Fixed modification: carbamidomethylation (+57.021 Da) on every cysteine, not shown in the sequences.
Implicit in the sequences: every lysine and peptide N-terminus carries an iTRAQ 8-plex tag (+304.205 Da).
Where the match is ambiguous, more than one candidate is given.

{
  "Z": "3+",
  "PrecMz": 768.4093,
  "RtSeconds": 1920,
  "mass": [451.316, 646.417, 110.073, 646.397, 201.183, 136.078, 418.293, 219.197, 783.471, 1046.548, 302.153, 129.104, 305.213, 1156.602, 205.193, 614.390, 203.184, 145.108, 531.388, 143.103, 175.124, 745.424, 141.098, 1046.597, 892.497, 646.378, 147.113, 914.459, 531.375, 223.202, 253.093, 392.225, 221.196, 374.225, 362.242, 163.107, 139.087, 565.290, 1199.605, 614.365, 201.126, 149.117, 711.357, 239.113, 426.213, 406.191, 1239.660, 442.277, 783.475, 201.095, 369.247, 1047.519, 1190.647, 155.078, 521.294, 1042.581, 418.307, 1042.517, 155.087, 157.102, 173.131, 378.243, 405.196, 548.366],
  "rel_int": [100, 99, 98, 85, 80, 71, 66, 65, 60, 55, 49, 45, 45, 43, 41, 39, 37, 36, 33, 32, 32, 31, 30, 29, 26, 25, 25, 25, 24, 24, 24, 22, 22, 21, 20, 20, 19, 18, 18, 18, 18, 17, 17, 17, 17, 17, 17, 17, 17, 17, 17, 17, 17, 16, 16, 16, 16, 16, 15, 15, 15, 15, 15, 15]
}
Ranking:
* LLDHMQNTPGFMYK: 99%
Modified residues: only the fixed ones; Chemical formula: C90[13C]14H163N25[15N]2O27S2; Monoisotopic mass: 2302.2064 Da; Mass error: -0.1 ppm; Matched intensity: 41%; Bond coverage: 11 of 13; Source protein: ATP-dependent RNA helicase (DDX18, A0ABI7WMN9); Position in protein: 412-425; Order not fixed by the main ion series: M5-Q6, P9-G10
Peak identities:
- 110.073: imm. H
- 136.078: imm. Y
- 302.153: internal PGF
- 305.213: intact tag
- 418.293: b1
- 451.316: y1
- 531.375: b2
- 614.390: y2
- 646.417: b3
- 745.424: y3
- 783.471: b4
- 892.497: y4
- 1042.581: b6
- 1046.548: y6
- 1156.602: b7
- 1239.660: b8-H2O

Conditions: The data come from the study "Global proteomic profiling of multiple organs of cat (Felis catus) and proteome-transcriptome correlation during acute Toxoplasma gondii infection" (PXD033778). This one is from Felis catus. Protein cleavage by trypsin. Recorded on TripleTOF 5600.